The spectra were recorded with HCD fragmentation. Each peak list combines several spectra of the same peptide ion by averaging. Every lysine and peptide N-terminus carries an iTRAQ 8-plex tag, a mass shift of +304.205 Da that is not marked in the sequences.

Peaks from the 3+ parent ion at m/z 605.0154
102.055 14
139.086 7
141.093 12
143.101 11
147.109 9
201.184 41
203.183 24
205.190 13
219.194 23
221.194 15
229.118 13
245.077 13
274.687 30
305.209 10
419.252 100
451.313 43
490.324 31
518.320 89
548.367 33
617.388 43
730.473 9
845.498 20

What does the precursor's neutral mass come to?
Neutral mass: 1812.024 Da; formula: (m/z − 1.00728) × 3.

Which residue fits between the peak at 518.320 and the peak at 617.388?
gap=99.068; residue=valine (V); residue mass=99.068

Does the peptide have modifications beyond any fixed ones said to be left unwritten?
No, none.

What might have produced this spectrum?
  NVVLDEFGSPK - 99%

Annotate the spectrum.
102.06 Imm-E | 229.12 internal LD | 245.08 internal DE | 274.69 y2(2+) | 305.21 tag ion | 419.25 b1 | 451.31 y1 | 490.32 a2 | 518.32 b2 | 548.37 y2 | 617.39 b3 | 730.47 b4 | 845.50 b5

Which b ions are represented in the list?
b1, b2, b3, b4 and b5.